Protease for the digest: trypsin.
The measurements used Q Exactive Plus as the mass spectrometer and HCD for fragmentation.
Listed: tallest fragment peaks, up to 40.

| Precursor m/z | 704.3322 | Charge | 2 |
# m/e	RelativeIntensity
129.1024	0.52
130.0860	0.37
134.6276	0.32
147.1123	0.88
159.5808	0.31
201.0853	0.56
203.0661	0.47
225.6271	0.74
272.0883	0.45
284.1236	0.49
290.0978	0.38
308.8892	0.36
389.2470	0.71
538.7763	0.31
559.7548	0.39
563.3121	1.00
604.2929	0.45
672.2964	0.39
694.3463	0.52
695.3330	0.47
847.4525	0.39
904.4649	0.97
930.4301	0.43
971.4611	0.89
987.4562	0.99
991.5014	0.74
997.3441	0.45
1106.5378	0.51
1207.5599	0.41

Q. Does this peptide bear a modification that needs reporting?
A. Yes; a diglycine remnant of ubiquitin on K11.

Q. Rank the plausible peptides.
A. EATDSGTEDLK(gg)K, probability 98%

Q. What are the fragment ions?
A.
147.1123,y1
389.2470,y2
847.4525,y6
904.4649,y7
991.5014,y8
1106.5378,y9
1207.5599,y10
604.2929,y10^2
201.0853,b2
129.1024,y1-H2O
130.0860,y1-NH3
284.1236,b3-H2O
695.3330,precursor-H2O^2
203.0661,int. DS

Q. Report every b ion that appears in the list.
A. b2.